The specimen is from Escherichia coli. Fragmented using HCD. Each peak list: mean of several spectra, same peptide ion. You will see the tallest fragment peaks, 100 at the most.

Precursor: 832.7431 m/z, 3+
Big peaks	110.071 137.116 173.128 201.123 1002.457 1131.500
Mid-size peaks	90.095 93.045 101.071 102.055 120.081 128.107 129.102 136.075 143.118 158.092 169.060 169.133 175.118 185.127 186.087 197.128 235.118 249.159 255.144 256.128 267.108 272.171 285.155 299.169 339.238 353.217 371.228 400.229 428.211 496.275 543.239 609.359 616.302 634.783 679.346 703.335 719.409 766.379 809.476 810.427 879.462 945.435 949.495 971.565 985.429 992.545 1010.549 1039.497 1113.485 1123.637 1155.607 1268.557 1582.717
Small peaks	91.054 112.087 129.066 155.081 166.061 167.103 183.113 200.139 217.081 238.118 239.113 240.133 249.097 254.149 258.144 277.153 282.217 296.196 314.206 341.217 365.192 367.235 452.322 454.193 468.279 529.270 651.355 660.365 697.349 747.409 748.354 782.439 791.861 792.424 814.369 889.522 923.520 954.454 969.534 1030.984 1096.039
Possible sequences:
  SIIGLM[+57.0215]IESNIHEGNQSSEQPR	strong, 90%
  SIIGLMIE[+57.0215]SNIHEGNQSSEQPR	very weak, 10%
Same sequence; the site is what is uncertain.
Modified residues: carbamidomethylation on M6 | Elemental formula: C103H170N32O38S | Share of listed intensity explained: 53% | Cleavages seen: 14 of 21 | Species: Escherichia coli | Residues the ladder does not order: S1-I2, L5-E8, S9-I11, N15-Q16
Fragment annotation for the leading candidate: 101.07 immonium Q, 102.06 immonium E, 110.07 immonium H, 112.09 immonium R-NH3, 158.09 y1-NH3, 173.13 a2, 175.12 y1, 183.11 b2-H2O, 201.12 b2, 217.08 internal-ES, 239.11 internal-HE-CO, 249.10 internal-HE-H2O, 255.14 y2-NH3, 267.11 internal-HE, 272.17 y2, 296.20 b3-H2O, 314.21 b3, 353.22 b4-H2O, 365.19 internal-NIH, 371.23 b4, 400.23 y3, 529.27 y4, 616.30 y5, 634.78 y11 2+, 703.34 y6, 791.86 y14 2+, 814.37 y7-NH3, 945.44 y8, 985.43 y9-NH3, 1002.46 y9, 1113.49 y10-H2O, 1131.50 y10, 1268.56 y11, 1582.72 y14